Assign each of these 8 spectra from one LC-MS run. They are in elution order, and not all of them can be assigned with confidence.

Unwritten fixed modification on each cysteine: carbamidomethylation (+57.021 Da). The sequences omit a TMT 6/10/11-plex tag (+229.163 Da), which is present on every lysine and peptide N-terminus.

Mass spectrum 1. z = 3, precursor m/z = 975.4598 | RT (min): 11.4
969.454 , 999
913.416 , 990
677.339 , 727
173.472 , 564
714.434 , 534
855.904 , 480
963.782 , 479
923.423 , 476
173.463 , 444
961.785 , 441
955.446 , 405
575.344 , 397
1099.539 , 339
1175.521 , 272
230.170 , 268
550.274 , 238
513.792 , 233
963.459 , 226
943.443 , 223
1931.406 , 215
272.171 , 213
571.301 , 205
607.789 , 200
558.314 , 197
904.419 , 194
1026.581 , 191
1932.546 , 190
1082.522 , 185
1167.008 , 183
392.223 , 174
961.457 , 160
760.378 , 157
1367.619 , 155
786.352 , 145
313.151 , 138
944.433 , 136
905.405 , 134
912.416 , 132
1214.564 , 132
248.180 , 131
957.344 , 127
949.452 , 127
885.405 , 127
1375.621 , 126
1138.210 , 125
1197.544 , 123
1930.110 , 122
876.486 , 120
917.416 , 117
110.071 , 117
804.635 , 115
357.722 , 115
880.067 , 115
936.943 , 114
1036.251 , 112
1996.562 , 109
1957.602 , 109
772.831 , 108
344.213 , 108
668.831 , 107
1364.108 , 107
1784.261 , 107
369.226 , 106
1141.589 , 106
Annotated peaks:
  110.071 imm(H)
  230.170 tag ion
  272.171 y2
  344.213 b1
  550.274 y9^2+
  558.314 y4-NH3
  571.301 b8^2+
  575.344 y4
  607.789 y10^2+
  668.831 b10-NH3^2+
  677.339 b10^2+
  760.378 b5
  786.352 y13^2+
  855.904 b13^2+
  904.419 b14-H2O^2+
  913.416 b14^2+
  969.454 parent-H2O^3+
  1082.522 y9-NH3
  1099.539 y9
  1141.589 b8
  1167.008 b19-NH3^2+
  1175.521 b19^2+
  1197.544 y10-NH3
  1214.564 y10
  1375.621 b22^2+
Candidates:
1) NSTNNPQRPDQNDDHGSQDFRPR (high)
Modified residues: only the fixed ones | Error: +2.3 ppm | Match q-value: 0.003 | Stretches of unproven order: S2-N5, P6-R8, P9-D10, Q11-D13, H15-D19, F20-R21

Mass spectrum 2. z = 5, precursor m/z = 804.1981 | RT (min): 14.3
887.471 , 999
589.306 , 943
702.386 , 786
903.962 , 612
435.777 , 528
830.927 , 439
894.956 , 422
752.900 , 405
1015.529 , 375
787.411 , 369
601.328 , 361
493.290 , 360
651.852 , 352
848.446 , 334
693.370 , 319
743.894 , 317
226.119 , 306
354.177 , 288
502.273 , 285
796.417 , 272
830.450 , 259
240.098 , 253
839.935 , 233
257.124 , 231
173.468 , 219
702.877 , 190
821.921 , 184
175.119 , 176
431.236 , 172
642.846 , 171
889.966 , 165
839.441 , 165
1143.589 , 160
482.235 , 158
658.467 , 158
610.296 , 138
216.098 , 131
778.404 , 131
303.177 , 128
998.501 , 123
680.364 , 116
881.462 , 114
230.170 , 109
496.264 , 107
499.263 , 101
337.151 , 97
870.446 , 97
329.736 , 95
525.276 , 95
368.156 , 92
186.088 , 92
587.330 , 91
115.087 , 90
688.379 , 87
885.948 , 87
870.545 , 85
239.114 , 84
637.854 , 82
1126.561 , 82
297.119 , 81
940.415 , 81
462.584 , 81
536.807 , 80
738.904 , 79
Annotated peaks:
  175.119 y1
  186.088 internal-QG
  216.098 internal-SQ
  226.119 internal-QP
  230.170 tag ion
  257.124 internal-QQ
  303.177 y2
  329.736 b2^2+
  354.177 internal-QPQ
  431.236 y3
  435.777 b4^2+
  482.235 internal-QPQQ
  493.290 b5^2+
  499.263 y9-H2O^2+
  502.273 y4
  536.807 b6^2+
  589.306 y5
  601.328 b7^2+
  610.296 internal-PQQQQ
  642.846 b8-H2O^2+
  651.852 b8^2+
  658.467 b2
  693.370 b9-H2O^2+
  702.386 y6
  743.894 b10-H2O^2+
  752.900 b10^2+
  787.411 b11-H2O^2+
  796.417 b11^2+
  830.450 y7
  830.927 b12-H2O^2+
  839.935 b12^2+
  870.446 y8-NH3
  870.545 b4
  887.471 y8
  894.956 b13-H2O^2+
  903.962 b13^2+
  998.501 y9-NH3
  1015.529 y9
  1126.561 y10-NH3
  1143.589 y10
Candidates:
1) AKPN(deam)DSETTTSSQPQQQQSQDQQQGQLSAQQR (very high)
Modified residues: deamidation on N4 | Error: +1.7 ppm | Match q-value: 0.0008 | Stretches of unproven order: A1-K2, P3-N4, P14-Q22

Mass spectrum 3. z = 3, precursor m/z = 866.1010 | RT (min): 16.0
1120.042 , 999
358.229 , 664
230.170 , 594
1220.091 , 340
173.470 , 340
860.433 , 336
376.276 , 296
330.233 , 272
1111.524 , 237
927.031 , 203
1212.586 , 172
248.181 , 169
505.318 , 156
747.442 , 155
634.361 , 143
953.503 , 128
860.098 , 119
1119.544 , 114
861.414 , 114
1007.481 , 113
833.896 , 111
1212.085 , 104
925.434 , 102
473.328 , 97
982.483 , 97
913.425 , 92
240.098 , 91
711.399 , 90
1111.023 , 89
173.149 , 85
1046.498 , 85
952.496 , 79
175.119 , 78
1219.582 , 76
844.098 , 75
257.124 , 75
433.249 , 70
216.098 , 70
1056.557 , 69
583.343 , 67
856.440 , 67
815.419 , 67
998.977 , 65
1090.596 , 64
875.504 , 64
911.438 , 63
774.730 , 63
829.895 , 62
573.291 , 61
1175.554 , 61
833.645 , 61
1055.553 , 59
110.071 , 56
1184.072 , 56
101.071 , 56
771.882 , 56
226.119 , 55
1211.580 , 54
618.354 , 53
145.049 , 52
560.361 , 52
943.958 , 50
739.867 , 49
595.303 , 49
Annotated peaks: no ion series assigned
Candidates: unknown

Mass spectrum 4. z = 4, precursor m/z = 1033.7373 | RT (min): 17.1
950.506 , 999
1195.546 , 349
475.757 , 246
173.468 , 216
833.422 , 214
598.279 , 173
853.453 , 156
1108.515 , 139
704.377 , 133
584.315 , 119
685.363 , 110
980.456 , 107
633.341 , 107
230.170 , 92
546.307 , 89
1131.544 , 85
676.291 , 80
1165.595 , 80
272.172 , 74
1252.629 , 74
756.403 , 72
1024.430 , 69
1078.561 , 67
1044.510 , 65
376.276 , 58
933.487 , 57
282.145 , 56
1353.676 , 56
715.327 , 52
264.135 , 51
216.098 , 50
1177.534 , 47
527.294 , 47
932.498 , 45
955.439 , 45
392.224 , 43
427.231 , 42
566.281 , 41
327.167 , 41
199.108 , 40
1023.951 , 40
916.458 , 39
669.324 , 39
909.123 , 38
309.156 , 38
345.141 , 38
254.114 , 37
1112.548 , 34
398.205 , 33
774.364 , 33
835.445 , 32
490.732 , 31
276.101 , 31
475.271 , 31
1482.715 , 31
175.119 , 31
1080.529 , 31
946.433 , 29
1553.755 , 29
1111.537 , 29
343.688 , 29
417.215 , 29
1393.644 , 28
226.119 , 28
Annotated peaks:
  175.119 y1
  199.108 internal-PT
  216.098 internal-QS
  226.119 internal-QP
  230.170 tag ion
  272.172 y2
  276.101 internal-M(ox)Q
  309.156 internal-PTQ-H2O
  327.167 internal-PTQ
  345.141 internal-TNE
  398.205 internal-PTQA
  427.231 y9^2+
  475.271 b3
  475.757 y10^2+
  527.294 y5
  546.307 b4
  584.315 y6
  633.341 b5
  685.363 y7
  704.377 b6
  756.403 y8
  833.422 b7
  835.445 y9-H2O
  853.453 y9
  916.458 b8-CH4SO
  932.498 y10-H2O
  933.487 y10-NH3
  950.506 y10
  980.456 b8
  1044.510 b9-CH4SO
  1078.561 y11
  1108.515 b9
  1111.537 y23^2+
  1131.544 b10-CH4SO
  1165.595 y12
  1177.534 b10-H2O
  1195.546 b10
  1252.629 y13
  1353.676 y14
  1393.644 b12
  1482.715 y15
  1553.755 y16
Candidates:
1) GSTASAEM(ox)QSPTTATNEPSSPTQAAETSSQPPATGPSAPR selected as M+1 (high)
Modified residues: oxidation on M8 | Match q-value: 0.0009 | Stretches of unproven order: G1-T3, P11-T12, T13-E17, P18-A24, P36-A38

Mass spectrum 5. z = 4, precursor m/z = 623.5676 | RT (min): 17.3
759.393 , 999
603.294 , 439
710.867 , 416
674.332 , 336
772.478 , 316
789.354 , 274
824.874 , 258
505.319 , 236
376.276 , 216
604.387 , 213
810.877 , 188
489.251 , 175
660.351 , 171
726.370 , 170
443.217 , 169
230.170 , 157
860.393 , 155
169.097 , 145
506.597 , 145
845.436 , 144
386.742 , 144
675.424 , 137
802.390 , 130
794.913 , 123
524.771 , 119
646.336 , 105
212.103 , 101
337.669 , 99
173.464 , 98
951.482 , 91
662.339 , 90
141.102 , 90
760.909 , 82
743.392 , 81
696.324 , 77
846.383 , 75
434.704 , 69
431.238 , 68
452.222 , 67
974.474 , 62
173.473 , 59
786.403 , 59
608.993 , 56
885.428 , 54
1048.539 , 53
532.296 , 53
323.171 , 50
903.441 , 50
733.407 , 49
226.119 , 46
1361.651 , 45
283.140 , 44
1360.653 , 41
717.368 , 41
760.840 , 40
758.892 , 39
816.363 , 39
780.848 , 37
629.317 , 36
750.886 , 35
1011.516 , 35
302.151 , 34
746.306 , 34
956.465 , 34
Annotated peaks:
  141.102 internal-AP-CO
  169.097 internal-AP
  230.170 tag ion
  376.276 y1
  386.742 y5^2+
  489.251 b3
  505.319 y2
  603.294 b4
  604.387 y3
  646.336 a5
  662.339 y11^2+
  674.332 b5
  675.424 y4
  710.867 y12^2+
  750.886 y13-NH3^2+
  759.393 y13^2+
  772.478 y5
  786.403 y14-NH3^2+
  794.913 y14^2+
  802.390 b6
  845.436 y15^2+
  885.428 b7-H2O
  903.441 b7
  956.465 b8-H2O
  974.474 b8
Candidates:
1) SGDNAQTAPPSNEGAAPAVEK plus a sodium ion in place of a proton (+21.982 Da), site not determined (high)

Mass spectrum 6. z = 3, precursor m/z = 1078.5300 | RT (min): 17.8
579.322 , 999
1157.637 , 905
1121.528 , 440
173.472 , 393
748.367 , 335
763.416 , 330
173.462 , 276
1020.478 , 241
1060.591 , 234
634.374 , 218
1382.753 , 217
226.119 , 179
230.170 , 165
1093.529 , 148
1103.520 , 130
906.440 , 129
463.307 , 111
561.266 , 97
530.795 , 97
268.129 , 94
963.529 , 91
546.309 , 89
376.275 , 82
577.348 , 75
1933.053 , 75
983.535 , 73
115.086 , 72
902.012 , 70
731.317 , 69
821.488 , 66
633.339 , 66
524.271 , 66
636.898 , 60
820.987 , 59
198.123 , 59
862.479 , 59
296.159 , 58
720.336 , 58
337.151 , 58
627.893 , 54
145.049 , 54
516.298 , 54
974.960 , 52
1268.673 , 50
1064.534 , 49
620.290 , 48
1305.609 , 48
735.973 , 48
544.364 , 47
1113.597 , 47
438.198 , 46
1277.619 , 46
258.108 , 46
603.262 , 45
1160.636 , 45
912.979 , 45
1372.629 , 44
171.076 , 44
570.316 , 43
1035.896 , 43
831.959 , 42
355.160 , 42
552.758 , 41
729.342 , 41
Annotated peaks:
  198.123 internal-QP-CO
  226.119 internal-QP
  230.170 tag ion
  258.108 internal-EQ
  296.159 internal-PPT
  337.151 internal-EQP-H2O
  355.160 internal-EQP
  376.275 y1
  463.307 y2
  524.271 internal-PPTVE
  530.795 y8^2+
  546.309 b3
  570.316 y9-H2O^2+
  577.348 y3
  579.322 y9^2+
  603.262 internal-PSTSTE
  633.339 b4
  634.374 y4
  748.367 b5
  763.416 y5
  862.479 y6
  906.440 b7
  963.529 y7
  1020.478 b8
  1060.591 y8
  1093.529 a9
  1103.520 b9-H2O
  1121.528 b9
  1157.637 y9
  1268.673 y10-NH3
  1277.619 a11
  1305.609 b11
  1382.753 y11
Candidates:
1) NTTSN(deam)GTNTPSTSTEQPQPPTVEGNSK (very high)
Modified residues: deamidation on N5 | Error: -1.7 ppm | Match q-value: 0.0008 | Stretches of unproven order: N1-T3, G6-T7, P10-S11, T12-Q16, P17-Q18

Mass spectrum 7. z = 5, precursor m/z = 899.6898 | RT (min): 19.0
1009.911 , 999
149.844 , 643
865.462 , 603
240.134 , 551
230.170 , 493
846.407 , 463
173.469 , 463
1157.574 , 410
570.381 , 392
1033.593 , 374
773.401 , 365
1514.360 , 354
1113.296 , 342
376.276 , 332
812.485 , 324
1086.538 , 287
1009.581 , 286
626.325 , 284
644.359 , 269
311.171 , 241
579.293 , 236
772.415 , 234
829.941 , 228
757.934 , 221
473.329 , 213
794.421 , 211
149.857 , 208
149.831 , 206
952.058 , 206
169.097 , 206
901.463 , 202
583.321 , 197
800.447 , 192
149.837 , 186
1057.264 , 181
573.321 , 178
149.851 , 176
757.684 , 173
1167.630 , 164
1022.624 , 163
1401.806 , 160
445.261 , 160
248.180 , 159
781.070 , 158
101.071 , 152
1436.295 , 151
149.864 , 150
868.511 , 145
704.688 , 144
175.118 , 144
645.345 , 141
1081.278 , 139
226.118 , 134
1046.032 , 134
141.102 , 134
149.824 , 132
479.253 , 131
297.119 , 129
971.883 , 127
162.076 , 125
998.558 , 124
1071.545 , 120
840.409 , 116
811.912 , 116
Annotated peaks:
  101.071 imm(Q)
  230.170 tag ion
  240.134 internal-APA
  311.171 internal-APAA
  376.276 y1
  445.261 b2
  573.321 b3
  644.359 b4
  773.401 b5
  901.463 b6
  952.058 y10^2+
  1009.911 y19^3+
  1033.593 y20^3+
  1057.264 y21^3+
  1086.538 b8
  1113.296 y23^3+
  1157.574 b9
  1401.806 y17^2+
  1514.360 y19^2+
Candidates:
1) SQQAQ(deam)QGQAPAAAPQAEAAAEKPKEEKAEEQK (low)
2) SQQAQQ(deam)GQAPAAAPQAEAAAEKPKEEKAEEQK (very low)
3) SQQAQQGQ(deam)APAAAPQAEAAAEKPKEEKAEEQK (very low)
These differ only in where the modification sits.

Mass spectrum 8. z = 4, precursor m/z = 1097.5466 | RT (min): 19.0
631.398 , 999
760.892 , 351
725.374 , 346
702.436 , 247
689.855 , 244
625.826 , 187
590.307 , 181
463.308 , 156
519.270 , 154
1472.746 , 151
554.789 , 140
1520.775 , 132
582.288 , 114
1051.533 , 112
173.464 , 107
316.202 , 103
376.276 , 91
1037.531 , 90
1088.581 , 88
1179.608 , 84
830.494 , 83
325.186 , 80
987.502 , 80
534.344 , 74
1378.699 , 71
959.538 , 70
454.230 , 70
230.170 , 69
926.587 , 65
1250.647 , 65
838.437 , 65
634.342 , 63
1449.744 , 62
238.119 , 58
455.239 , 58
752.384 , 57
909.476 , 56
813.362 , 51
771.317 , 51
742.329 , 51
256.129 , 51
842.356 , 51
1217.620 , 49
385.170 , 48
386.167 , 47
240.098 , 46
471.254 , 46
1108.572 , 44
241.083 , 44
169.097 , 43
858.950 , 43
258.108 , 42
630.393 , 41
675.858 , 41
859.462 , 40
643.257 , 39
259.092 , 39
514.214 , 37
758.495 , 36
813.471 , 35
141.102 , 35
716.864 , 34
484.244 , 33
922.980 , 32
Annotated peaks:
  141.102 internal-AP-CO
  169.097 internal-AP
  230.170 tag ion
  238.119 internal-PAS-H2O
  240.098 internal-QE-H2O
  241.083 internal-EE-H2O
  256.129 internal-PAS
  258.108 internal-QE
  259.092 internal-EE
  316.202 y4^2+
  325.186 internal-PVQ
  376.276 y1
  385.170 internal-EAPS
  386.167 internal-QEQ
  454.230 internal-PVQE
  455.239 b6^2+
  463.308 y2
  514.214 internal-PSAEE
  519.270 b7^2+
  534.344 y3
  554.789 b8^2+
  582.288 internal-PVQEQ
  590.307 b9^2+
  625.826 b10^2+
  631.398 y4
  643.257 internal-PSAEEE
  689.855 b11^2+
  702.436 y5
  716.864 b12-NH3^2+
  725.374 b12^2+
  752.384 b13-NH3^2+
  760.892 b13^2+
  813.471 y6-NH3
  830.494 y6
  838.437 b5
  858.950 b15^2+
  909.476 b6
  922.980 b16^2+
  959.538 y7
  987.502 b17^2+
  1037.531 b7
  1051.533 b18^2+
  1088.581 y8
  1108.572 b8
  1179.608 b9
  1217.620 y9
  1250.647 b10
  1378.699 b11
  1449.744 b12
  1472.746 y12
  1520.775 b13
Candidates:
1) QTQNHAQAAAQAAPVQEQPASVEEEAPSAEEEQAPASK selected as M+1 (very high)
Modified residues: only the fixed ones | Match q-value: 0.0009 | Stretches of unproven order: Q1-H5, P14-V15, P19-A26, P27-A29

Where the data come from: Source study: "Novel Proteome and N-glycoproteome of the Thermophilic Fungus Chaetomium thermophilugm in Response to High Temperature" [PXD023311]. Species sampled: Thermochaetoides thermophila. Recorded for this sample: strain: CGMCC 3.17990; material: mycelium; medium: CCM medium; time: 3 days growth; temperature: 30, 50 and 55 °C mixed in one TMT set; fraction: 2. Peptides were produced with trypsin as the protease. Fragment spectra were generated by HCD and measured on Q Exactive Plus.